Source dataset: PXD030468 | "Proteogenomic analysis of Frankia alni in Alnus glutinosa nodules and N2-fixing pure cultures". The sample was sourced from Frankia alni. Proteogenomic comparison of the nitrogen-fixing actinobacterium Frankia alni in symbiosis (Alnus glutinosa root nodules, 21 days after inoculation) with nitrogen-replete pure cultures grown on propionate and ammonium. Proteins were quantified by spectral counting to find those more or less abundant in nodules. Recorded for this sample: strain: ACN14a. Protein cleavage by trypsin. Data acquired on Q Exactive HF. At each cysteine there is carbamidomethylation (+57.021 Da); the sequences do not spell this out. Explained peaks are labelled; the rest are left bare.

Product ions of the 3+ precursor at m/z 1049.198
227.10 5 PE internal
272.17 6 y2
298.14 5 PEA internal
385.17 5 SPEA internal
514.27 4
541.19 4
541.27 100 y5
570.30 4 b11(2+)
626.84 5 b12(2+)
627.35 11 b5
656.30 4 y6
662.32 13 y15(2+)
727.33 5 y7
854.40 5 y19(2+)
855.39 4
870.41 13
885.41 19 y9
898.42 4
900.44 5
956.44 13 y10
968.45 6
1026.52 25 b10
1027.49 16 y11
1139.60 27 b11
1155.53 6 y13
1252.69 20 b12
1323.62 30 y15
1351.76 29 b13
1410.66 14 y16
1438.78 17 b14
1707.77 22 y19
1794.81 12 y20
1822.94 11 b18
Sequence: LREIDGADGVLIVSPEASPAGAAAGTADPGDRP (0.99)
Modified residues: none
Share of listed intensity explained: 91%
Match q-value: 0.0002
Protein: PyrR bifunctional protein (pyrR, Q0RF76)
Position in protein: 79-111
Order taken from the database: L1-D5, G6-V10, P15-A17, P19-A20, G21-A22, G25-T26, P29-D31, R32-P33